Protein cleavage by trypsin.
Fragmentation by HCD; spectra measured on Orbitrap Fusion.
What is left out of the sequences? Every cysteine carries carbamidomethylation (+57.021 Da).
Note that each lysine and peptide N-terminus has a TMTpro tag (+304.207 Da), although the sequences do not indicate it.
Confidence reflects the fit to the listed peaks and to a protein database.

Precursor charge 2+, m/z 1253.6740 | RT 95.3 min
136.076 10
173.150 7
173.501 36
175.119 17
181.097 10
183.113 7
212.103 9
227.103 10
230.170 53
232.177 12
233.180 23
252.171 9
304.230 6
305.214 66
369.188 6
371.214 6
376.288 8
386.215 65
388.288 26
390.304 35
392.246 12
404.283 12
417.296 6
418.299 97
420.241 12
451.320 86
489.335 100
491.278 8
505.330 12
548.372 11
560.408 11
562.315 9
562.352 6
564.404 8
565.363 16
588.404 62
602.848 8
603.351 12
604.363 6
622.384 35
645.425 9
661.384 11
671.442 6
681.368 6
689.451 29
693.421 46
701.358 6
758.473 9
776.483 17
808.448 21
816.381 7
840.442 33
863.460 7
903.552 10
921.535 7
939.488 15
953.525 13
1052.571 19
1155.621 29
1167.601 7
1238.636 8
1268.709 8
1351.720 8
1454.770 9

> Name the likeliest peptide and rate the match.
LAVTSYTDIADLMDAGNK
Certainty: 0.99

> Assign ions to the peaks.
- immonium Y, 136.076
- intact tag, 305.214
- a1, 390.304
- b1, 418.299
- y1, 451.320
- b2, 489.335
- a3, 560.408
- y2, 565.363
- b3, 588.404
- y3, 622.384
- b4-H2O, 671.442
- b4, 689.451
- y4, 693.421
- b5-H2O, 758.473
- b5, 776.483
- y5, 808.448
- b6-H2O, 921.535
- y6, 939.488
- y7, 1052.571
- b8, 1155.621
- y8, 1167.601
- y9, 1238.636
- b9, 1268.709
- y10, 1351.720
- b11, 1454.770

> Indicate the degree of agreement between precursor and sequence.
Theoretical m/z 1253.6714; mass error +2.1 ppm.